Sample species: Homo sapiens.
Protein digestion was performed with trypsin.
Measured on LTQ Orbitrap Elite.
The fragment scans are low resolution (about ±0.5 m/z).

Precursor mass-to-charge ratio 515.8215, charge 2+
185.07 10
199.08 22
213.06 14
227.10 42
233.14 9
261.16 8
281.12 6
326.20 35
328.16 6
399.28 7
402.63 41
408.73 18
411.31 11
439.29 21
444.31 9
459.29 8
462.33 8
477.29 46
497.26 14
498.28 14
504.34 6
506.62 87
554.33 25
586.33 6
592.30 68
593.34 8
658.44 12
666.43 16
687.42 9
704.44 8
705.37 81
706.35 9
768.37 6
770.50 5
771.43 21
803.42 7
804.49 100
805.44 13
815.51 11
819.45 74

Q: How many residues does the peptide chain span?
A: Length: 9 residues.

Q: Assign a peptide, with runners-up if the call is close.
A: LLVLDPAQR[Label:13C(6)]
Confidence in the match: very strong

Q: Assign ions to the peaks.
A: {"a2": 199.08, "b2": 227.10, "b3": 326.20, "y7++": 402.63, "a4": 411.31, "b4": 439.29, "y4": 477.29, "parent-H2O++": 506.62, "b5": 554.33, "y5": 592.30, "y5 iso1": 593.34, "y6-H2O": 687.42, "b7-H2O": 704.44, "y6": 705.37, "y6 iso1": 706.35, "y7": 804.49, "y7 iso1": 805.44}